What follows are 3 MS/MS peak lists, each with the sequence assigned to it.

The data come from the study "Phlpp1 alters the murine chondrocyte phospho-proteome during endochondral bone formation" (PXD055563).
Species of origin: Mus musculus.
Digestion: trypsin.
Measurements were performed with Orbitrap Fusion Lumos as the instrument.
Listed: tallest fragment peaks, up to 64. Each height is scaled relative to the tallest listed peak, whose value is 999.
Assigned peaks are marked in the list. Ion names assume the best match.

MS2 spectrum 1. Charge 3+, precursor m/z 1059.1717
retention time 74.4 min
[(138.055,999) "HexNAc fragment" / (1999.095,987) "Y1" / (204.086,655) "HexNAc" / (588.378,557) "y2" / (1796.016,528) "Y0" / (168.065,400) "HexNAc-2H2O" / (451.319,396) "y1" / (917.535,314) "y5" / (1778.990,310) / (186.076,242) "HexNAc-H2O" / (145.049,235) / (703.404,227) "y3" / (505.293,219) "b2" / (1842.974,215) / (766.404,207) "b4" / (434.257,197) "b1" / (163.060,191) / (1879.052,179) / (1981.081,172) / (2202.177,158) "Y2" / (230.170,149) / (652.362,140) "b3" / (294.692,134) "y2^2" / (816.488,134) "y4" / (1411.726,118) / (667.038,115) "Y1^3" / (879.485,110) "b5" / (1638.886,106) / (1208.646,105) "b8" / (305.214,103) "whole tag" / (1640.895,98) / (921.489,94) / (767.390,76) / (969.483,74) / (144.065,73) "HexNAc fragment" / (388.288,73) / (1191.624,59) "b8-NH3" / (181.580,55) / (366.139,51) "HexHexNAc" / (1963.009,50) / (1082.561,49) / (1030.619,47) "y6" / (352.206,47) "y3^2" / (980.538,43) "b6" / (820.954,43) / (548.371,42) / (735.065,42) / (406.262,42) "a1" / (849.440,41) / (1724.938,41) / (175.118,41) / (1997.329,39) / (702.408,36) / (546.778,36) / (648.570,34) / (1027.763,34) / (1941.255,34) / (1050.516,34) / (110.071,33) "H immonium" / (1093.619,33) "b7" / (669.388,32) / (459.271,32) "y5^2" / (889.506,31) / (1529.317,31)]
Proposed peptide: (+304.21)-EAFN(+1378.48)ITLDHK(+304.21) as its M+1 isotope
Confidence: strong
Not ruled out: none
Elemental formula: C121[13C]14H218N18[15N]4O63; Explained intensity: 72%; Protein's organism: Mus musculus

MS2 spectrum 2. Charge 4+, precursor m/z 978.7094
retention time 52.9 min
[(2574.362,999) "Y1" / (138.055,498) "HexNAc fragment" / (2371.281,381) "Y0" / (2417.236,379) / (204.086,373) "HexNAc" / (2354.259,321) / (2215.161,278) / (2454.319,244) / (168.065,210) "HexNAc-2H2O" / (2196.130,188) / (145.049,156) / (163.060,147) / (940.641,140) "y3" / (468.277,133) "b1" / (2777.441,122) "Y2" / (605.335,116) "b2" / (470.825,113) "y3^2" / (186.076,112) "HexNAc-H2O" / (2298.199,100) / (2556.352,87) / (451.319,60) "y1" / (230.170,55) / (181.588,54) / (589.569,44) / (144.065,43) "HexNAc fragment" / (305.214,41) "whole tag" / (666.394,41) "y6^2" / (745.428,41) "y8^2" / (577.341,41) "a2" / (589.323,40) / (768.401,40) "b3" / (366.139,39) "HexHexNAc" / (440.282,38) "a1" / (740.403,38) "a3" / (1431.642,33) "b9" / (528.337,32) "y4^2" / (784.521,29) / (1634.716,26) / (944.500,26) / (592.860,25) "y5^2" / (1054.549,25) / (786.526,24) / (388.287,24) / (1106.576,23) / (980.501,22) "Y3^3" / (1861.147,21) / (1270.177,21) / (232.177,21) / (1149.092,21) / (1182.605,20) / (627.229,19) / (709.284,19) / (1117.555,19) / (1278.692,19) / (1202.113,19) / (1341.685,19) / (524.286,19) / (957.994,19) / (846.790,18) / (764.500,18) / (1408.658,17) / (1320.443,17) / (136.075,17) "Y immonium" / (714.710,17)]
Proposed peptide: (+304.21)-YHYN(+1540.53)GTFEDGK(+304.21)K(+304.21)
Confidence: strong
Not ruled out: none
Elemental formula: C148[13C]21H262N22[15N]6O75; Explained intensity: 59%; Protein's organism: Mus musculus

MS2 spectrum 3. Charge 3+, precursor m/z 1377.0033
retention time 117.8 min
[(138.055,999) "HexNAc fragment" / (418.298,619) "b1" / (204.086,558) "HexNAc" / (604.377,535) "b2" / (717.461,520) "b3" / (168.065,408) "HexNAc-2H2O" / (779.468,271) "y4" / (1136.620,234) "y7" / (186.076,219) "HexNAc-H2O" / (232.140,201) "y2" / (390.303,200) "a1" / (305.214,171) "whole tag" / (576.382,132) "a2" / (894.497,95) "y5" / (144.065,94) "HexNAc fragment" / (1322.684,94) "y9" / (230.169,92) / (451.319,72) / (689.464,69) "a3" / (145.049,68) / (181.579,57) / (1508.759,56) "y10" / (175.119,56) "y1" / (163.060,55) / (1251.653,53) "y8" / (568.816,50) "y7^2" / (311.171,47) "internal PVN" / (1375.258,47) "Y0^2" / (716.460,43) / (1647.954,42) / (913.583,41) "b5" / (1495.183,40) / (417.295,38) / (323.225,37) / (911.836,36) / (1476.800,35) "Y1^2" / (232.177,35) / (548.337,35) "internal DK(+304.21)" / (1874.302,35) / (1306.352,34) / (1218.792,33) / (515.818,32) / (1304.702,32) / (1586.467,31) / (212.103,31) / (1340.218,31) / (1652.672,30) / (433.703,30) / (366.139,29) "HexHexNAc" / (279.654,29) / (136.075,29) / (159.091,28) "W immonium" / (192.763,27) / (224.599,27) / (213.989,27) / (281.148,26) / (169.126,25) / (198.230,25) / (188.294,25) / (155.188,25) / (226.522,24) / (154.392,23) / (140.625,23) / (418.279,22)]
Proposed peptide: (+304.21)-LWLPVN(+1378.48)LTWADLEDK(+304.21)DGR as its M+1 isotope
Confidence: strong
Not ruled out: none
Elemental formula: C166[13C]14H285N29[15N]4O75; Explained intensity: 82%; Protein's organism: Mus musculus